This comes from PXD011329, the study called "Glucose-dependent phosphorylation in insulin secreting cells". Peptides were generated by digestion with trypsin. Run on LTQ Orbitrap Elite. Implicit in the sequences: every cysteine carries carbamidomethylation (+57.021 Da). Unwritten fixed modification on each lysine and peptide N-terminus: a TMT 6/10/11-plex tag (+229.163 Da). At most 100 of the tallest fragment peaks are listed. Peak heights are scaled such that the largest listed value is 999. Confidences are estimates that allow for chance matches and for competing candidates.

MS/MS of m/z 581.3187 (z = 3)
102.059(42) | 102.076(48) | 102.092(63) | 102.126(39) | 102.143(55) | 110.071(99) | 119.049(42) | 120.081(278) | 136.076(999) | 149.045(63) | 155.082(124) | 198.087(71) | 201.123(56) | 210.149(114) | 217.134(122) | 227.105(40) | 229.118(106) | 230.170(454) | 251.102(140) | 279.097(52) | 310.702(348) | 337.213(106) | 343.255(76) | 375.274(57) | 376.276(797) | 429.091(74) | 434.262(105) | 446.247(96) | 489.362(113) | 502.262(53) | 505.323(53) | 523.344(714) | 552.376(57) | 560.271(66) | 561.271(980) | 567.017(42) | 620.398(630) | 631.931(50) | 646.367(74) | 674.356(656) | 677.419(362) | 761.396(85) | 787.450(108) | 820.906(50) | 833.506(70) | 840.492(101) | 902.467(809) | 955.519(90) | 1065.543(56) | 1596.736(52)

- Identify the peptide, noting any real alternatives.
  SEDILDYGPFK [0.99]

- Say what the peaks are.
  Imm-F	120.081
Imm-Y	136.076
int(GP)	155.082
int(DI-CO)	201.123
int(DI)	229.118
tag ion	230.170
int(DY-CO)	251.102
int(DY)	279.097
y3++	310.702
y1	376.276
b2	446.247
y2	523.344
b3	561.271
y3	620.398
b4	674.356
y4	677.419
b6	902.467
y6	955.519

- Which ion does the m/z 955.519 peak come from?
  Peak at m/z 955.519, assigned y6: the last 6 residues (DYGPFK), charge 1+.

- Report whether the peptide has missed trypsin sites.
  None present.